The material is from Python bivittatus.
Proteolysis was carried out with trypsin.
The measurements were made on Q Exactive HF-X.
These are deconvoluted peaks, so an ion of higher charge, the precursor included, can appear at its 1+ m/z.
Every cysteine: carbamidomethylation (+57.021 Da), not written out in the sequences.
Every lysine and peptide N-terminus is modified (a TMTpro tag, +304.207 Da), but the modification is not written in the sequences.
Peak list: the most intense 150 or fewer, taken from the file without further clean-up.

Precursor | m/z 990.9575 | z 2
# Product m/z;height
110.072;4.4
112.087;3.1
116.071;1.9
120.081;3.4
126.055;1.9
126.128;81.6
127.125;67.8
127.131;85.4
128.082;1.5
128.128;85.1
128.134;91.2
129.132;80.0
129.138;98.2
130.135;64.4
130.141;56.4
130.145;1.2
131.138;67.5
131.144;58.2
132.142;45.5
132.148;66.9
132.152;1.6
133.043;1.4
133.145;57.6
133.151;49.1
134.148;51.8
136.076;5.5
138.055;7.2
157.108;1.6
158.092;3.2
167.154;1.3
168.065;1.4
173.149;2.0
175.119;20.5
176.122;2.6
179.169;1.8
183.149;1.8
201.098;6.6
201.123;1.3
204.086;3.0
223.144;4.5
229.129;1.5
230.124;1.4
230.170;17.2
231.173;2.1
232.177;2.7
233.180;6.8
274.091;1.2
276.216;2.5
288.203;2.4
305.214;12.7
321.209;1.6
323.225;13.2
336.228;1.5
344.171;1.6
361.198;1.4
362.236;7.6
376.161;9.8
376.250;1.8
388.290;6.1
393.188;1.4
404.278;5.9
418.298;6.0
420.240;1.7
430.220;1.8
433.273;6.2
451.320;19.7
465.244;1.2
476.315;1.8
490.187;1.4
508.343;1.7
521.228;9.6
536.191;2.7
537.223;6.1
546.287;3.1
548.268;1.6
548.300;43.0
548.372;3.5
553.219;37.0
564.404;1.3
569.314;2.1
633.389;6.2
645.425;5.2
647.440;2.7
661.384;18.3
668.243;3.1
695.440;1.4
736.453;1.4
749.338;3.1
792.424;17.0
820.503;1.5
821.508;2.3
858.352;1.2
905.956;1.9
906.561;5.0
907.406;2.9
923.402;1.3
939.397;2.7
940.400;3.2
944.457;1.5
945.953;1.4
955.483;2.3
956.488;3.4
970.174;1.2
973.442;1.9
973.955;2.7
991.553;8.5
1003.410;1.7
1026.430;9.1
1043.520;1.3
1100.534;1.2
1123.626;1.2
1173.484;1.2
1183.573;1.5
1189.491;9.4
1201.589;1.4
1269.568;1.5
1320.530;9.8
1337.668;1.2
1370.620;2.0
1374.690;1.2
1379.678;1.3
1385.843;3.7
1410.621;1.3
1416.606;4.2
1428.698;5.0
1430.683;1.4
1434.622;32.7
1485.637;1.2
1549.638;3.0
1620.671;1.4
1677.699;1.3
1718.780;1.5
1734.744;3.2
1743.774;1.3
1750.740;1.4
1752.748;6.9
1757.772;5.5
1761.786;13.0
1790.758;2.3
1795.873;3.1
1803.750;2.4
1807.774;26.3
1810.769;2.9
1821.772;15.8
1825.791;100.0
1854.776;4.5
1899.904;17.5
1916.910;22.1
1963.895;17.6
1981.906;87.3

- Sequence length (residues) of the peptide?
  14 residues.

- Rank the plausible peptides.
  GADIMYSGTIDCW(+31.99)R 90%

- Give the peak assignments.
  175.119 [y1] | 393.188 [y2] | 553.219 [y3] | 668.243 [y4] | 939.397 [y7] | 1026.430 [y8] | 1189.491 [y9] | 1320.530 [y10] | 362.236 [b1] | 433.273 [b2] | 548.300 [b3] | 661.384 [b4] | 792.424 [b5] | 955.483 [b6] | 1428.698 [b11] | 157.108 [y1-H2O] | 158.092 [y1-NH3] | 376.161 [y2-NH3] | 536.191 [y3-NH3] | 633.389 [a4] | 112.087 [immonium R-NH3] | 133.043 [immonium C(cam)] | 136.076 [immonium Y] | 305.214 [cleaved tag] | 126.128 [tag reporter] | 127.125 [tag reporter] | 127.131 [tag reporter] | 128.128 [tag reporter] | 128.134 [tag reporter] | 129.132 [tag reporter] | 129.138 [tag reporter] | 130.135 [tag reporter] | 130.141 [tag reporter] | 130.145 [tag reporter] | 131.138 [tag reporter] | 131.144 [tag reporter] | 132.142 [tag reporter] | 132.148 [tag reporter] | 132.152 [tag reporter] | 133.145 [tag reporter] | 133.151 [tag reporter] | 134.148 [tag reporter] | 176.122 [y1 isotope]

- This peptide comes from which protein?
  ADP/ATP translocase (LOC103063191, A0A9F5II40), residues 228 to 241.

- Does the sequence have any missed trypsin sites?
  No missed sites.

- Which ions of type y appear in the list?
  y1, y2, y3, y4, y7, y8, y9 and y10.